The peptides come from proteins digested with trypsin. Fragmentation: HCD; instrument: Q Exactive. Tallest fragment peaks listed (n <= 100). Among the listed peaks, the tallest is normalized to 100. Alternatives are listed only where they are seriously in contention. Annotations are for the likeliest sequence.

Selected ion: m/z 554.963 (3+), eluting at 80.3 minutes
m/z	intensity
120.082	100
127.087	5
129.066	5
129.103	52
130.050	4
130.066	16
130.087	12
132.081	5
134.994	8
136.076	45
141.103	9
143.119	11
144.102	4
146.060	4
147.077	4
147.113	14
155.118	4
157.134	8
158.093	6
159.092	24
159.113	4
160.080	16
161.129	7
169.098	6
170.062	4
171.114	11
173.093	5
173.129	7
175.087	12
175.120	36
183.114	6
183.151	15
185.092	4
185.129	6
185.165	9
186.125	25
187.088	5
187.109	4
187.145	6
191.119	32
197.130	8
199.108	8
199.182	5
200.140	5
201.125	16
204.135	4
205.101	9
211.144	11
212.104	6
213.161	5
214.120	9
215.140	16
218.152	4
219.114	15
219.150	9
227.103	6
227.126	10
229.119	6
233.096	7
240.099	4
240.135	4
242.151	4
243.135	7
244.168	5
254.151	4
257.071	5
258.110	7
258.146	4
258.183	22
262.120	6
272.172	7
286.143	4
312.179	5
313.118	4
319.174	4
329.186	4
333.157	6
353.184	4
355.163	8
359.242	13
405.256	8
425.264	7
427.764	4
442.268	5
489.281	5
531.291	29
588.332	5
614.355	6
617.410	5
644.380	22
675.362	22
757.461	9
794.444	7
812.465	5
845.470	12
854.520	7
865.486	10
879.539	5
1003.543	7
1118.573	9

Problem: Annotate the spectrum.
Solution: 175.120 y1, 312.179 y2, 425.264 y3, 588.332 y4, 675.362 y5, 845.470 y7, 1003.543 y9, 1118.573 y10, 219.114 b2, 333.157 b3, 158.093 y1-NH3, 191.119 a2, 240.135 int(GIS-H2O), 258.146 int(GIS), 286.143 int(LDG), 329.186 int(GTGI), 120.082 imm(F), 136.076 imm(Y)

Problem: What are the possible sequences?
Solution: AFNVLDGTGISYLHR - 99%